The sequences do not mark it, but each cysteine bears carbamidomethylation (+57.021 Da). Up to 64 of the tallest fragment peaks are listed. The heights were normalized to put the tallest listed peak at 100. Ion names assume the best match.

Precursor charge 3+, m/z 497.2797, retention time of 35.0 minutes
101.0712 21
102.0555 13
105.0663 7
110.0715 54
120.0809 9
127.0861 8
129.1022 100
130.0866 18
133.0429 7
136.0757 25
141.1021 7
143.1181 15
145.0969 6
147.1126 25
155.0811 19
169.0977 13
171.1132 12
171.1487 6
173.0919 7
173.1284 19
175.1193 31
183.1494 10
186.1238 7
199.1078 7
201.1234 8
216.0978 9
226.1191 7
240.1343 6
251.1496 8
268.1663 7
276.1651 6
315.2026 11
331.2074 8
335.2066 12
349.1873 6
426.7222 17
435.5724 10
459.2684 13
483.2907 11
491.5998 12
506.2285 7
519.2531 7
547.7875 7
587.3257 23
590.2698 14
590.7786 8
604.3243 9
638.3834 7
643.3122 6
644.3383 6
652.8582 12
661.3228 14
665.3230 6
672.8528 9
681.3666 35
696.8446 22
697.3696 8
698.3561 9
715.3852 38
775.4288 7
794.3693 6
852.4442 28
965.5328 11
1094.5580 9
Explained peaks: 175.1193 -> y1 | 331.2074 -> y3 | 459.2684 -> y4 | 587.3257 -> y5 | 715.3852 -> y6 | 852.4442 -> y7 | 426.7222 -> y7++ | 965.5328 -> y8 | 1094.5580 -> y9 | 547.7875 -> y9++ | 604.3243 -> y10++ | 652.8582 -> y11++ | 435.5724 -> y11+++ | 681.3666 -> y12++ | 186.1238 -> b2 | 638.3834 -> b6 | 698.3561 -> y6-NH3 | 644.3383 -> y11-NH3++ | 672.8528 -> y12-NH3++ | 169.0977 -> b2-NH3 | 491.5998 -> parent-NH3+++ | 268.1663 -> internal GPL | 101.0712 -> imm(Q) | 102.0555 -> imm(E) | 110.0715 -> imm(H)
Candidates, best first:
  KGPLELHQQQGVR (confidence 0.99)
Calculated monoisotopic mass: 1488.8161 Da
Intensity explained: 45%
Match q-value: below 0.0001

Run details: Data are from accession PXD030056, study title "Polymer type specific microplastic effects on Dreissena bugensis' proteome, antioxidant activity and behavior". Species of origin: Dreissena rostriformis bugensis. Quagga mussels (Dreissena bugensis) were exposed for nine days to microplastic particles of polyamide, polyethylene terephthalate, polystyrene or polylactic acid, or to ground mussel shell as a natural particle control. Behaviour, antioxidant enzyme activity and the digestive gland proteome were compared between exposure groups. The sample: material: digestive gland. Proteins were cut into peptides with trypsin. Which instrument? Q Exactive HF-X.